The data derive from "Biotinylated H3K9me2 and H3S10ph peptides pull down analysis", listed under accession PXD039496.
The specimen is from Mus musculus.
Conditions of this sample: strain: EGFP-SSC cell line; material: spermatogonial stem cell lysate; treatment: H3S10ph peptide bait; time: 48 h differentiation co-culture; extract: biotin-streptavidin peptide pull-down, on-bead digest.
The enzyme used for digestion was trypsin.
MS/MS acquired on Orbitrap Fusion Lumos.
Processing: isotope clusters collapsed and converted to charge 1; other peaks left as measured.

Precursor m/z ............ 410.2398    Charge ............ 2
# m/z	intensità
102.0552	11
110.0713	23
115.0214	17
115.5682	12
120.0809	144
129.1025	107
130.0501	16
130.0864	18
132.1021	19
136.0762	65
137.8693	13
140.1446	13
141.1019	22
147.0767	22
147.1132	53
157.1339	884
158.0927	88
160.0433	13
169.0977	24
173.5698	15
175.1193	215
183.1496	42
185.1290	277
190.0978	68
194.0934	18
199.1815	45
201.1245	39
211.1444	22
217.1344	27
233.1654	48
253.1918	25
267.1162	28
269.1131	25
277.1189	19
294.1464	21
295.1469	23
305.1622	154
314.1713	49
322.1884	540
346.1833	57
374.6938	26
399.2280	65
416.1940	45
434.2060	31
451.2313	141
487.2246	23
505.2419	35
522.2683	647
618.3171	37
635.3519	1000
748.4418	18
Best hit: AIIAEFR
Probability correct: 99%
PTMs: none | Mass error: +0.0 ppm | Bond coverage: 6 of 6 | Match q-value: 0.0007 | Neutral mass: 818.465 Da
What each peak is:
102.06 → imm. E
120.08 → imm. F
157.13 → a2
158.09 → y1-NH3
175.12 → y1
185.13 → b2
277.12 → EF internal
305.16 → y2-NH3
314.17 → IAE internal
322.19 → y2
434.21 → y3-NH3
451.23 → y3
505.24 → y4-NH3
522.27 → y4
635.35 → y5
748.44 → y6